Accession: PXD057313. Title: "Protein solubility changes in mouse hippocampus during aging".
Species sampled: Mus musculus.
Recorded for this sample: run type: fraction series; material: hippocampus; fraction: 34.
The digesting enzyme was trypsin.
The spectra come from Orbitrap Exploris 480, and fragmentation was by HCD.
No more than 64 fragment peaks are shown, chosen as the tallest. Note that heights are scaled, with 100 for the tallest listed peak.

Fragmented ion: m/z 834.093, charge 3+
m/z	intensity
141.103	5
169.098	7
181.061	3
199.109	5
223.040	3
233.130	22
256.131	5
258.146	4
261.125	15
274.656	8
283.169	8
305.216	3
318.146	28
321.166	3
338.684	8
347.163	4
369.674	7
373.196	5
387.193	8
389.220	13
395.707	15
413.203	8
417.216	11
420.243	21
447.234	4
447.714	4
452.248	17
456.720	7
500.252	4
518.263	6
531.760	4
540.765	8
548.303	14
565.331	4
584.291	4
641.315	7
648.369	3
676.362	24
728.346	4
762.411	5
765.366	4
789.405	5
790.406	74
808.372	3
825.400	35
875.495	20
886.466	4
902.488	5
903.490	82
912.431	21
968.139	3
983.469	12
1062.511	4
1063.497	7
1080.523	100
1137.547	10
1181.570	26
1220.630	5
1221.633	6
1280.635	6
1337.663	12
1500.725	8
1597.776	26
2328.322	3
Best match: (tmtpro)-DQQNLPYGVTPASPSGHSQGR
How sure: very strong, 99%
Modifications: a TMTpro tag on the N-terminus | Formula: C100[13C]7H167N31[15N]2O36 | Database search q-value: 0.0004 | Protein match: Serine/threonine-protein kinase MARK2 (Mark2, Q05512) | Residues: 604-624 | Order taken from the database: S18-R21
Peak labels: int(PA-CO) at 141.103 | int(PA) at 169.098 | int(TP) at 199.109 | int(PY-CO) at 233.130 | int(PAS) at 256.131 | int(GVT) at 258.146 | int(PY) at 261.125 | cleaved tag at 305.216 | int(PYG) at 318.146 | y8 2+ at 413.203 | int(PYGV) at 417.216 | b1 at 420.243 | y4 at 447.234 | y9-H2O 2+ at 447.714 | y9 2+ at 456.720 | int(PYGVT) at 518.263 | y11-H2O 2+ at 531.760 | y11 2+ at 540.765 | b2 at 548.303 | y5 at 584.291 | y6 at 641.315 | a3 at 648.369 | b3 at 676.362 | y7 at 728.346 | a4 at 762.411 | b4 at 790.406 | y8-NH3 at 808.372 | y8 at 825.400 | a5 at 875.495 | b5-NH3 at 886.466 | b5 at 903.490 | y9 at 912.431 | y10 at 983.469 | y11-H2O at 1062.511 | y11-NH3 at 1063.497 | y11 at 1080.523 | y12 at 1181.570 | b8 at 1220.630 | b8 isotope at 1221.633 | y13 at 1280.635 | y14 at 1337.663 | y15 at 1500.725 | y16 at 1597.776